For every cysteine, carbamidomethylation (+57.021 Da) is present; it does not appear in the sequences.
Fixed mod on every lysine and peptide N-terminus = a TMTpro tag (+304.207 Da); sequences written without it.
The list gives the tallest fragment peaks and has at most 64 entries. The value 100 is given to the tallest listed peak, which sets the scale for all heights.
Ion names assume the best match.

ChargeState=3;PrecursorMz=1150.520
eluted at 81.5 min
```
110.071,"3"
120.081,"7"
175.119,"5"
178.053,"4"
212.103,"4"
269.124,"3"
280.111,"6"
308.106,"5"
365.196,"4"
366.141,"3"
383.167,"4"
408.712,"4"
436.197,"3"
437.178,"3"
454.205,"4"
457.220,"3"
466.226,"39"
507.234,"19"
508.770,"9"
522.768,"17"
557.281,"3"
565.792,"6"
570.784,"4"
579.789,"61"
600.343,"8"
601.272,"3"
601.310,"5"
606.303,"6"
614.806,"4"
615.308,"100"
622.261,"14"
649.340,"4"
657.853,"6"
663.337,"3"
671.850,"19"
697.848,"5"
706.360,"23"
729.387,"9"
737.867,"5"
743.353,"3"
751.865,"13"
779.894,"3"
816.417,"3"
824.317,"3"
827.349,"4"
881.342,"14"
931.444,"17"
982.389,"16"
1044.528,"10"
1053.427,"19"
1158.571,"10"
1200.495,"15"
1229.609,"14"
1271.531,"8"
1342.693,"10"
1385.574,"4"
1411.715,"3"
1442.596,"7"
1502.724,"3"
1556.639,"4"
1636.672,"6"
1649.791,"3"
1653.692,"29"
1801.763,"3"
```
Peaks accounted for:
  175.12 y1
  436.20 y3
  507.23 y4
  622.26 y5
  824.32 y7
  881.34 y8
  982.39 y9
  1053.43 y10
  1200.50 y11
  1271.53 y12
  1385.57 y13
  1442.60 y14
  1556.64 y15
  1653.69 y16
  827.35 y16++
  600.34 b3
  729.39 b4
  365.20 b4++
  816.42 b5
  408.71 b5++
  931.44 b6
  466.23 b6++
  1044.53 b7
  522.77 b7++
  1158.57 b8
  579.79 b8++
  1229.61 b9
  615.31 b9++
  1342.69 b10
  671.85 b10++
  1502.72 b11
  751.87 b11++
  1649.79 b12
  1636.67 y16-NH3
  457.22 b6-H2O++
  570.78 b8-H2O++
  606.30 b9-H2O++
  663.34 b10-NH3++
  743.35 b11-NH3++
  212.10 int PN
  269.12 int PNG
  280.11 int CF-CO
  308.11 int CF
  383.17 int PNGN
  454.21 int PNGNA
  601.27 int PNGNAF
  110.07 Imm-H
  120.08 Imm-F
Best match: TGHESDINAICFFPNGNAFATGSDDATCR, probability 0.99
Modifications: only the fixed ones; Chemical formula: C139[13C]7H218N40[15N]2O51S2; Calculated mass: 3448.5373 Da; Protein match: Guanine nucleotide-binding protein G(I)/G(S)/G(T) subunit beta-1 (Gnb1, P62874); Protein positions: 223-251; Taxon: Mus musculus; Cleavage: one end was not made by the enzyme; Order taken from the database: T1-H3, S23-D24, T27-C28

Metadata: Species in the dataset: Acyrthosiphon pisum and Mus musculus. Conditions of this sample: material: tissue membrane protein fraction (pooled TMT mix of six tissues); tmt channels: kidney, heart, brain, liver, brown adipose tissue, white adipose tissue (2 replicates each), tissue mixture; extract: SDC-ACE enriched de-palmitoylated peptides; method: TMTpro labelling, high pH RP fractionation, Orbitrap Exploris 480, HCD; fraction: high pH fraction 04. The proteins had been digested by trypsin. The fragmentation method was HCD.